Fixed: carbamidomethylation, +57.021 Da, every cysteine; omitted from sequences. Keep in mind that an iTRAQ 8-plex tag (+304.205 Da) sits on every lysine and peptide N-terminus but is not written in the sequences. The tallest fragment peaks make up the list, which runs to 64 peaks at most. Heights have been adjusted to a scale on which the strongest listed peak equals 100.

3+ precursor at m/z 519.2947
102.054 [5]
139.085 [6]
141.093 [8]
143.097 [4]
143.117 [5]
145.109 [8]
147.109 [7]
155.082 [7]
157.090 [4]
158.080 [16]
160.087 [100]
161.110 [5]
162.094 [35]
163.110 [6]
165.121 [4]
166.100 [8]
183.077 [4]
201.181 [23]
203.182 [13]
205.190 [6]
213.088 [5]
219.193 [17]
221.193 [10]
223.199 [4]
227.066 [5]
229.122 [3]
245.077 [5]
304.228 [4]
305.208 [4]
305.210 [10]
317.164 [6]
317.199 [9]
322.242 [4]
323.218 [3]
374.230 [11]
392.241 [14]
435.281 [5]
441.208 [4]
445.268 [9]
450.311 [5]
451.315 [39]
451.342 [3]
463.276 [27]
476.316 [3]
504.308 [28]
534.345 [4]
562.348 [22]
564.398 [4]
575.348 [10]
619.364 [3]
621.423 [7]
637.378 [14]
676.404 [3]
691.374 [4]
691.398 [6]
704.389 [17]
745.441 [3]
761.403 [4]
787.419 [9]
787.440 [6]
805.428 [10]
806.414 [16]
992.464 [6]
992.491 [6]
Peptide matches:
#1 SAVEDEGLK, near certain, 99%
PTMs: only the fixed ones
Elemental formula: C53[13C]14H114N16[15N]2O23
Theoretical neutral mass: 1554.8715 Da
Mass error: -5.9 ppm
Explained intensity: 26%
Backbone bonds with an ion: 8 of 8
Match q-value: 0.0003
Observed mass: 1554.862 Da
Residues whose order the peaks leave open: none
Fragment annotation:
451.315	y1
463.276	b2
562.348	b3
806.414	b5
392.241	b1
305.210	cleaved tag
445.268	b2-H2O
621.423	y3
691.398	b4
992.491	b7
435.281	a2
102.054	imm. E
534.345	a3
564.398	y2

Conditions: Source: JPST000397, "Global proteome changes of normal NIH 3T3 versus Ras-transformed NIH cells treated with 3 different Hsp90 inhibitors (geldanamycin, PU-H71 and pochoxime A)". Species of origin: Mus musculus. Recorded for this sample: material: cultured fibroblast cells; time: 24 h treatment; medium: DMEM with 10% fetal bovine serum; mixed in run: normal NIH-3T3 and Ras-transformed NIH-3T3 cells treated with vehicle (DMSO), geldanamycin, PU-H71 or pochoxime A. For digestion, trypsin was used. Measurements were performed with TripleTOF 5600 as the instrument.